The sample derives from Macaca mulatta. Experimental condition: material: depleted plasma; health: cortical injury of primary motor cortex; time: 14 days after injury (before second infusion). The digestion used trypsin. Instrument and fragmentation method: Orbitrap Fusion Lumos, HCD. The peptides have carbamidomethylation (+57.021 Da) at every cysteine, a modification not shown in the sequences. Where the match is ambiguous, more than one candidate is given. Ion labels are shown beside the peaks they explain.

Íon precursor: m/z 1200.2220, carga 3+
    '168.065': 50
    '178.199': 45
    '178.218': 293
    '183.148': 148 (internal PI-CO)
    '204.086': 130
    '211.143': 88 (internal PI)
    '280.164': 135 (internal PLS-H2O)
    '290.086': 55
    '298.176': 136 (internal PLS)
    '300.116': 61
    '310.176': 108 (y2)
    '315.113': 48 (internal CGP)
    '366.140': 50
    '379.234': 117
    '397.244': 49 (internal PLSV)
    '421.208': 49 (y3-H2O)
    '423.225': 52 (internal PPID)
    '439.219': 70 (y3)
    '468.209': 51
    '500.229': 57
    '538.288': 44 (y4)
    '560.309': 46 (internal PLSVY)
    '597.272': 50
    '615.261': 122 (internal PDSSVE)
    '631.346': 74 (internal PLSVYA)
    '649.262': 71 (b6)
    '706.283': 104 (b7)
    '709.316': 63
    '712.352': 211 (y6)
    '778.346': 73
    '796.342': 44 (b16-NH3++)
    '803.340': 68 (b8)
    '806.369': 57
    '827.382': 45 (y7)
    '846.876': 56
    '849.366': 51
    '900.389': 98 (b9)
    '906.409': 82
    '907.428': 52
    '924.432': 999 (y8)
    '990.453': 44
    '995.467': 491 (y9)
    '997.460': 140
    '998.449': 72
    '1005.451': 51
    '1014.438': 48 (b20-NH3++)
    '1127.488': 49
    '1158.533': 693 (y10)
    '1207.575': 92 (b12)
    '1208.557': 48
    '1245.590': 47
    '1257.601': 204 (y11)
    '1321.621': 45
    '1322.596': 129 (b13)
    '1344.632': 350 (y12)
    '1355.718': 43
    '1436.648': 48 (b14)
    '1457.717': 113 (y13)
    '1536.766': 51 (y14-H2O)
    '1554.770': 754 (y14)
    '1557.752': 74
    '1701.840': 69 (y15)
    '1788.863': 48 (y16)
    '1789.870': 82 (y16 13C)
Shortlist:
* DSTGKCGPPPPIDNGDTTSFPLSVYAPDSSVEYK (very strong)
PTMs: only the fixed ones | Molecular formula: C157H236N38O57S | Mass error: -0.4 ppm | Measured neutral mass: 3597.644 Da